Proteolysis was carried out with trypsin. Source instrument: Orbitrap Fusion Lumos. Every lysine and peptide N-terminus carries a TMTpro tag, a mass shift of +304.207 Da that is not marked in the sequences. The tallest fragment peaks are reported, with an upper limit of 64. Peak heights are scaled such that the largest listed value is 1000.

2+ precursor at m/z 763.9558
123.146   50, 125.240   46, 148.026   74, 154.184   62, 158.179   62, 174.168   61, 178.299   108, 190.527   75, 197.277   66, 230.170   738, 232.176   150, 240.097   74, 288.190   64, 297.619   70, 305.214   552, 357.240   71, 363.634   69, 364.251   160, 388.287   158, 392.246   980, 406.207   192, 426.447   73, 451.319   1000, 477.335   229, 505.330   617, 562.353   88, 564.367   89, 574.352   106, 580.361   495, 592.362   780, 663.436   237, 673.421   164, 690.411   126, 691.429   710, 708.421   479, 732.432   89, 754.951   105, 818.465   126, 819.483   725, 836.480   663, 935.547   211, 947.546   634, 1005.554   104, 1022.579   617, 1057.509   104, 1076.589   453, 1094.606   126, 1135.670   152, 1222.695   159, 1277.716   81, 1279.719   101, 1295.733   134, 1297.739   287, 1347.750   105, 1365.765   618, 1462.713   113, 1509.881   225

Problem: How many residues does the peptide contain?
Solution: Peptide length = 8 residues.

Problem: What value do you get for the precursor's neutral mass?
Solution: From (m/z − 1.00728) × 2 we get 1525.897 Da.

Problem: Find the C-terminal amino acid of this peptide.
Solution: That is lysine (K).

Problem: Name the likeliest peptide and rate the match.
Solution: SISVQQEK
Estimated confidence: 99%

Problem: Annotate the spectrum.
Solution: 305.214 = tag ion, 364.251 = a1, 392.246 = b1, 451.319 = y1, 477.335 = a2, 505.330 = b2, 562.353 = y2-18, 564.367 = a3, 574.352 = b3-18, 580.361 = y2, 592.362 = b3, 663.436 = a4, 673.421 = b4-18, 690.411 = y3-18, 691.429 = b4, 708.421 = y3, 754.951 = precursor-18^2, 818.465 = y4-18, 819.483 = b5, 836.480 = y4, 935.547 = y5, 947.546 = b6, 1005.554 = y6-17, 1022.579 = y6, 1076.589 = b7, 1135.670 = y7

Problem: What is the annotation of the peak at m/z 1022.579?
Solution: That peak, m/z 1022.579, is y6: the last 6 residues (SVQQEK), charge 1+.

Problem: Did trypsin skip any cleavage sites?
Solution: No missed cleavages.